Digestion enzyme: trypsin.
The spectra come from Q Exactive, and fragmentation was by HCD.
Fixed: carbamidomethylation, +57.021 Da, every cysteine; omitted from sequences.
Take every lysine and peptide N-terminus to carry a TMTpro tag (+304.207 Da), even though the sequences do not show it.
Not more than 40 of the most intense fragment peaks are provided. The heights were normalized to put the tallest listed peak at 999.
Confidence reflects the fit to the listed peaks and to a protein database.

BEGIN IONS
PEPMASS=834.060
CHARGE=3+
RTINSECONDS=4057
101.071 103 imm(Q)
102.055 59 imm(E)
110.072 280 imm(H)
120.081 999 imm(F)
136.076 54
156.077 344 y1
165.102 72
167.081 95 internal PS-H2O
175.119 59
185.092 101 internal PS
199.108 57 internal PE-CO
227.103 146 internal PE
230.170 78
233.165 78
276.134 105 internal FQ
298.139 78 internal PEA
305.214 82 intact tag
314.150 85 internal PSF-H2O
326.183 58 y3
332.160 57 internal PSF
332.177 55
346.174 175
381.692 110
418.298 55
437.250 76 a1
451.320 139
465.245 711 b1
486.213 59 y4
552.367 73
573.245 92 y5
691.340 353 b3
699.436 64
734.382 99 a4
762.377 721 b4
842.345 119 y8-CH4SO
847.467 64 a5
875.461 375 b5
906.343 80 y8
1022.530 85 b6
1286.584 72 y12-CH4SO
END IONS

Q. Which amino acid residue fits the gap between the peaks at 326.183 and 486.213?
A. The peaks are 160.030 apart, matching cysteine (C) with carbamidomethylation with residue mass 160.031.

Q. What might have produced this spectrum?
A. CPEALFQPSFLGM[Oxidation]ESCGIH, probability 0.99

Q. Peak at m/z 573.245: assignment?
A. You are looking at y5 at m/z 573.245, which corresponds to the last 5 residues (SCGIH), charge 1+.